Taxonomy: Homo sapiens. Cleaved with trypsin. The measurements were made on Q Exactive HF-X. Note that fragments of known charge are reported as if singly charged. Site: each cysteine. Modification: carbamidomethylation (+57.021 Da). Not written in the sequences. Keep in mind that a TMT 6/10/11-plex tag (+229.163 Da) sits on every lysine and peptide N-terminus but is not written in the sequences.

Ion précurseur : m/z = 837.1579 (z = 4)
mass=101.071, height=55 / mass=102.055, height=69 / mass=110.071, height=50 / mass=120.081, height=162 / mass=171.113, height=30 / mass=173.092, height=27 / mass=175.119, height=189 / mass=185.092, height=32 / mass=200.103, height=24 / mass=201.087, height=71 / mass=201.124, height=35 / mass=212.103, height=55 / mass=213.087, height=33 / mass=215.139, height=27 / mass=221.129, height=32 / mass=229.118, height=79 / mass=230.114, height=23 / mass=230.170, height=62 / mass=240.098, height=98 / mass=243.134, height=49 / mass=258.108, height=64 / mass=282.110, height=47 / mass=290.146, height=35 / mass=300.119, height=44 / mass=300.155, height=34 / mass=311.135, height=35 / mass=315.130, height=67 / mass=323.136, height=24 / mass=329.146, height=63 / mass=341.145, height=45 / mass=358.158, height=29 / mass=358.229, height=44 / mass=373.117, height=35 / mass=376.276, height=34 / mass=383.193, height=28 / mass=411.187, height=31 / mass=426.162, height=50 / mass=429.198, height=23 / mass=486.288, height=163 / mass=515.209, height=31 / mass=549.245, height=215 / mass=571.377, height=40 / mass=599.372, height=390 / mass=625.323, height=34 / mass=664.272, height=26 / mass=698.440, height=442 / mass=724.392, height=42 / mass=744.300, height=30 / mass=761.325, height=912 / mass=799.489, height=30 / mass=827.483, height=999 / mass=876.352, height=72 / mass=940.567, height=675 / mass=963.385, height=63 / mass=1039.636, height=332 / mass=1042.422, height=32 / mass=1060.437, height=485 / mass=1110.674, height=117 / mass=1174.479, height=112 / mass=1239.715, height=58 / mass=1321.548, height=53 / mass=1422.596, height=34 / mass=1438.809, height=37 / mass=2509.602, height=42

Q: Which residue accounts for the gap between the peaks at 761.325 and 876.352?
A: The observed gap, 115.027, agrees with the residue mass of aspartate (D), 115.027.

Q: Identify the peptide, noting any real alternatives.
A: QQLVELVAEQADLEQTFNPSDPDCVDR
Posterior probability: 0.99
Alternative assignments: none

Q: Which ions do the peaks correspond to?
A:
b(5): 827.48
y(6): 761.33
b(6): 940.57
y(9): 1060.44
b(4): 698.44
b(3): 599.37
b(7): 1039.64
y(4): 549.25
y(1): 175.12
b(2): 486.29
imm. F: 120.08
b(8): 1110.67
y(10): 1174.48
int(EQ-H2O): 240.10
int(VE): 229.12
y(7): 876.35
int(AE): 201.09
imm. E: 102.06
int(QAD): 315.13
int(EQ): 258.11
y(8): 963.39
int(AEQ): 329.15
intact tag: 230.17
b(9): 1239.72
int(NP): 212.10
imm. Q: 101.07
y(11): 1321.55
int(EL): 243.13
int(PSD-H2O): 282.11
int(PSD): 300.12
b(1): 358.23
a(3): 571.38
b(11): 1438.81
int(VE-CO): 201.12
y(2): 290.15
int(AEQ-H2O): 311.14
int(PDC): 373.12
int(VAE): 300.16
y(12): 1422.60
int(DP): 213.09
y(9)-H2O: 1042.42
int(PS): 185.09
int(VA): 171.11
a(5): 799.49
y(6)-NH3: 744.30
int(DLE): 358.16
int(AE-CO): 173.09
int(EL-CO): 215.14
y(5): 664.27
int(QA): 200.10
int(QT): 230.11
int(ADLE): 429.20